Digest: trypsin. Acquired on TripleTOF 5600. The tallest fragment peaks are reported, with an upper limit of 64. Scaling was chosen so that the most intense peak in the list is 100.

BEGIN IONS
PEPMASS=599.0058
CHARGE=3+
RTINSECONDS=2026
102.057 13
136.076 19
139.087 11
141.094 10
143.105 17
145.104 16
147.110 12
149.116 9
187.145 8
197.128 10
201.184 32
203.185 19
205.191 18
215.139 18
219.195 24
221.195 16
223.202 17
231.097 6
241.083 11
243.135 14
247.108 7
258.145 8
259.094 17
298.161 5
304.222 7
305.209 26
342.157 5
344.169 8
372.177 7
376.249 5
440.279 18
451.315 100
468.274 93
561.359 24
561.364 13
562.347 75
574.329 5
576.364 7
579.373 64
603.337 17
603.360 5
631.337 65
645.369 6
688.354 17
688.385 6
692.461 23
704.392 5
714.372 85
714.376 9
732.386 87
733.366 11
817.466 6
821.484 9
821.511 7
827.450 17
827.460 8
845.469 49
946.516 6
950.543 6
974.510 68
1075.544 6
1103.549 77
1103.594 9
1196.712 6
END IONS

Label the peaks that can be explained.
451.315 [y1 +K[iTRAQ8plex]]; 579.373 [y2 +Q]; 692.461 [y3 +I]; 950.543 [y5 +EE]; 468.274 [b1 +[iTRAQ8plex]-Y]; 631.337 [b2 +Y]; 732.386 [b3 +T]; 845.469 [b4 +L]; 974.510 [b5 +E]; 1103.549 [b6 +E]; 561.364 [y2-H2O]; 562.347 [y2-NH3]; 574.329 [y7-NH3^2]; 714.376 [b3-H2O]; 827.460 [b4-H2O]; 440.279 [a1]; 603.337 [a2]; 704.392 [a3]; 946.516 [a5]; 187.145 [internal-TL-CO]; 197.128 [internal-TL-H2O]; 215.139 [internal-TL]; 243.135 [internal-LE]; 372.177 [internal-LEE]; 136.076 [immonium Y]; 305.209 [whole tag]

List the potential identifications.
[iTRAQ8plex]-YYTLEEIQK[iTRAQ8plex] (0.99)